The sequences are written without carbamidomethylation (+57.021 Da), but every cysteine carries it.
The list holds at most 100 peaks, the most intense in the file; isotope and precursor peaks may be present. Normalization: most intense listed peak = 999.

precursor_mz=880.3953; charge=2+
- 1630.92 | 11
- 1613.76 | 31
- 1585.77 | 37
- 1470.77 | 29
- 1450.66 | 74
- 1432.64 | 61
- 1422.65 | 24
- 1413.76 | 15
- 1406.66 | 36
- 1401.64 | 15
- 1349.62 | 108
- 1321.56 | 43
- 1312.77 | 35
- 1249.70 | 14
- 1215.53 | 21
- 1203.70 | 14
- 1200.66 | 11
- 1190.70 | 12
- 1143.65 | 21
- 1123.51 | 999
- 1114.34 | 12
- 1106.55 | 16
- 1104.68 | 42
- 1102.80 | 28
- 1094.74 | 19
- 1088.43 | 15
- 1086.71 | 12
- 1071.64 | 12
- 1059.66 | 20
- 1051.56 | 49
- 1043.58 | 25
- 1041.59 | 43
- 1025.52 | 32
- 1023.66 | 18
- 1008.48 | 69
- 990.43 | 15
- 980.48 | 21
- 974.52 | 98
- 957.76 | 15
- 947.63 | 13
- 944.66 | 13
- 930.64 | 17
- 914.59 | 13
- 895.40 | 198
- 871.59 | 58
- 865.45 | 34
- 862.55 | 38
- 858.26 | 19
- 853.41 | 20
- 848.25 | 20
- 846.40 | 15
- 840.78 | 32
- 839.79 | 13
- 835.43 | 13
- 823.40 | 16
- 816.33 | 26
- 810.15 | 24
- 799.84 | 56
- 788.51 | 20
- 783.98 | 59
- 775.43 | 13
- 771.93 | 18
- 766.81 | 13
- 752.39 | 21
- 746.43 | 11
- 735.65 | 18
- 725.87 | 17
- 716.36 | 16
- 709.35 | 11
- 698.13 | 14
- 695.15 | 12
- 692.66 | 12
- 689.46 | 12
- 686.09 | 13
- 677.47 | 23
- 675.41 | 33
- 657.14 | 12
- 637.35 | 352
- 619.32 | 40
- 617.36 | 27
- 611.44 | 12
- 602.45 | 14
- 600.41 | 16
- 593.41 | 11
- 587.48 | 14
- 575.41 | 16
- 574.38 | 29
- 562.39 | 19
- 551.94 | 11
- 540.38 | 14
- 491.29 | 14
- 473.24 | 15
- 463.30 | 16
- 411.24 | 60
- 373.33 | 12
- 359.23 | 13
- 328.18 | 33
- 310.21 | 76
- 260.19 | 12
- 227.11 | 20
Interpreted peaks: 310.21 [y2]; 411.24 [y3]; 637.35 [y5]; 865.45 [y7]; 1143.65 [y9]; 617.36 [b5]; 895.40 [b7]; 1008.48 [b8]; 1123.51 [b9]; 1349.62 [b11]; 1450.66 [b12]; 1613.76 [b13]; 619.32 [y5-H2O]; 1432.64 [b12-H2O]; 1321.56 [a11]; 1422.65 [a12]; 1585.77 [a13]; 871.59 [prec-H2O²⁺]
Putative peptide: MAREEYDLDPETYK
ID confidence: near certain, 99%
Not ruled out: none
Elemental formula: C76H114N18O28S
Intensity explained: 58%
Cleavages seen: 7 of 13
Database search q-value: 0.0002
Observed mass: 1758.776 Da
Residues whose order the peaks leave open: M1-E5, Y6-D7, P10-E11

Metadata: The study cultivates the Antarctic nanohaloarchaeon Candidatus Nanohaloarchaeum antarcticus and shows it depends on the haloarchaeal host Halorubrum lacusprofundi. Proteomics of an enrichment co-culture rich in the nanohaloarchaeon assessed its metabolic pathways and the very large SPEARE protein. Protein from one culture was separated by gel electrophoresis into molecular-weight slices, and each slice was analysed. Experimental condition: run type: fraction series; organism: Candidatus Nanohaloarchaeum antarcticus with Halorubrum lacusprofundi (enrichment co-culture); material: cells (whole cell protein extract); extract: SDS-PAGE gel slice, in-gel trypsin digest; fraction: gel slice below 52 kDa. Cleavage enzyme: trypsin. Instrument | Orbitrap Fusion Lumos. MS2 resolution: low (0.5 m/z tolerance).